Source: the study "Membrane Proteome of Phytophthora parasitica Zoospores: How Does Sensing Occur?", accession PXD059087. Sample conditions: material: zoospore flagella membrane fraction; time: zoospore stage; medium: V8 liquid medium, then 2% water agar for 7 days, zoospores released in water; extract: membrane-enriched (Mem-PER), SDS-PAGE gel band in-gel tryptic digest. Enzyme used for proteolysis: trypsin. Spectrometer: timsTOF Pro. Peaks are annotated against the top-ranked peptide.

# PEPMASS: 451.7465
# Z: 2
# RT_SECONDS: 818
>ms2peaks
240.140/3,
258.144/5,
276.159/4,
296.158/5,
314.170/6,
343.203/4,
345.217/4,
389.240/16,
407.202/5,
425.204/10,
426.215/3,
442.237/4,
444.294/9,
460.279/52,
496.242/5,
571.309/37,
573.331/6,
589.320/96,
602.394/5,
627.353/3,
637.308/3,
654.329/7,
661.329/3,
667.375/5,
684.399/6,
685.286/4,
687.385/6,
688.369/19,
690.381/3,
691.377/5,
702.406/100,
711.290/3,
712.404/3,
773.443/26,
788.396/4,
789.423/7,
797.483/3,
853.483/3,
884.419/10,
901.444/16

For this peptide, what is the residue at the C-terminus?
The residue is lysine (K).

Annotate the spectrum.
y2 276.159
y3 389.240
y4 460.279
y5 589.320
y6 702.406
y7 773.443
b3 314.170
y2-18 258.144
y5-18 571.309
y6-18 684.399
b3-18 296.158
b4-18 425.204
b5-18 496.242

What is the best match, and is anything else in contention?
#1 EALEAIEK (high, 99%)

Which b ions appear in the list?
b3.

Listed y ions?
y2, y3, y4, y5, y6 and y7.